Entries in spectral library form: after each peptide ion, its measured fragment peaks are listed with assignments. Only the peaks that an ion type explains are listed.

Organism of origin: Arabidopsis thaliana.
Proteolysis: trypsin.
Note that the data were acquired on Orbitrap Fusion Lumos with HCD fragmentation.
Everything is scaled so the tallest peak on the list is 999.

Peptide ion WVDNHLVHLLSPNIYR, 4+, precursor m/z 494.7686
1001.494 129 "b8"
984.470 156 "b8-17"
864.440 203 "b7"
862.477 292 "y7"
847.411 332 "b7-17"
845.452 142 "y7-17"
749.393 753 "y6"
732.368 302 "y6-17"
662.363 999 "y5"
657.853 204 "b11^2"
649.344 345 "b11-17^2"
648.845 237 "b11-18^2"
645.338 252 "y5-17"
614.334 103 "b10^2"
565.310 628 "y4"
557.795 321 "b9^2"
549.282 220 "b9-17^2"
548.284 171 "y4-17"
501.252 619 "b8^2"
492.738 797 "b8-17^2"
451.266 560 "y3"
375.200 97 "y6^2"
338.182 694 "y2"
331.685 549 "y5^2"
323.171 217 "y5-17^2"
321.156 136 "y2-17"
258.160 270 "a2"
228.135 179 "int NI"
213.160 203 "int LV"
212.103 193 "int PN"
201.123 135 "int LS"
185.165 342 "int LV-28"
175.119 378 "y1"
159.092 538 "immonium W"
Estimated confidence: secure